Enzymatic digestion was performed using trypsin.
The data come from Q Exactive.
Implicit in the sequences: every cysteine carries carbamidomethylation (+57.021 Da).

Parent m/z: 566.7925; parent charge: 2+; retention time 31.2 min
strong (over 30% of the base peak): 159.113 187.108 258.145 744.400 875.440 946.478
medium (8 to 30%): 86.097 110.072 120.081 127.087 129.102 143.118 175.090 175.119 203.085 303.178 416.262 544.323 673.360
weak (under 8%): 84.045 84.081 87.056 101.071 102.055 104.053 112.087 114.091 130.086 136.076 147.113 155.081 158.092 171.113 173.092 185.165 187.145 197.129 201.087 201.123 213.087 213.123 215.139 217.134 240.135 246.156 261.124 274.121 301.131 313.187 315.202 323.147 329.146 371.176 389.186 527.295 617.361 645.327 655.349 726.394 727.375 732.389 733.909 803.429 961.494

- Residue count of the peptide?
  Number of residues: 11.

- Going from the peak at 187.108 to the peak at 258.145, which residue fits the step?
  The separation is 71.037, consistent with alanine (A) at residue mass 71.037.

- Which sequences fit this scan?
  {"SVAMAEQLGAR": "firm, 99%"}

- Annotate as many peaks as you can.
  84.045 → imm. E-H2O
86.097 → imm. L/I
101.071 → imm. Q
102.055 → imm. E
104.053 → imm. M
112.087 → imm. R-NH3
143.118 → internal-VA-CO
158.092 → y1-NH3
159.113 → a2
171.113 → internal-VA
173.092 → internal-AE-CO
175.090 → internal-AM-CO
175.119 → y1
187.108 → b2
201.087 → internal-AE
203.085 → internal-AM
240.135 → b3-H2O
246.156 → y2
258.145 → b3
274.121 → internal-AMA
303.178 → y3
329.146 → internal-AEQ
371.176 → b4-H2O
389.186 → b4
416.262 → y4
527.295 → y5-NH3
544.323 → y5
655.349 → y6-H2O
673.360 → y6
726.394 → y7-H2O
727.375 → y7-NH3
744.400 → y7
875.440 → y8
946.478 → y9